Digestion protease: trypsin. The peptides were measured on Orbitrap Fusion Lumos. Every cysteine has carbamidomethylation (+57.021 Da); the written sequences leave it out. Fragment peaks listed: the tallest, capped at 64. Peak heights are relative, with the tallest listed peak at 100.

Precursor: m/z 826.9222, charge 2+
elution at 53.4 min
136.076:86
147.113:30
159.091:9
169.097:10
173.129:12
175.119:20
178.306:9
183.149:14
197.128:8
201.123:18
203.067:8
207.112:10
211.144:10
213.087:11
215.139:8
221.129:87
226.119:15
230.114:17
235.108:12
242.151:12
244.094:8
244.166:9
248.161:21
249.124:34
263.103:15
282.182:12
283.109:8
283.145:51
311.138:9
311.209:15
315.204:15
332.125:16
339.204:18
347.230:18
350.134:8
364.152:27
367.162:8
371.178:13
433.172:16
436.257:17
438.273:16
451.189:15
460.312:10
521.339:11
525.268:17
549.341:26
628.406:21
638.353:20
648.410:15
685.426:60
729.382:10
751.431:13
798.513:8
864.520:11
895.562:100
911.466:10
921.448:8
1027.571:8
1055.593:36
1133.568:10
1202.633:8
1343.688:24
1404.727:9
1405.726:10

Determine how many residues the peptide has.
Length: 15 residues.

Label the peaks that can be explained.
y1 +K = 147.11, y2 +T = 248.16, y3 +V = 347.23, y4 +I = 460.31, y6 +PA = 628.41, y7 +G = 685.43, y8 +I = 798.51, y9 +P = 895.56, y10 +C = 1055.59, y13 +DSF = 1404.73, b2 +TF = 249.12, b3 +D = 364.15, b4 +S = 451.19, b4-H2O = 433.17, a2 = 221.13, int. PA = 169.10, int. VT-CO = 173.13, int. PI-CO = 183.15, int. VT = 201.12, int. DS = 203.07, int. SF-CO = 207.11, int. PI = 211.14, int. GPA = 226.12, int. SF = 235.11, int. FD = 263.10, int. PAI = 282.18, int. FDS-H2O = 332.13, int. IGPA = 339.20, int. FDS = 350.13, int. CPI = 371.18, int. PIGPA = 436.26, int. PIGPAI = 549.34, y13 isotope = 1405.73

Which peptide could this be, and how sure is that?
TFDSFCPIGPAIVTK [99%]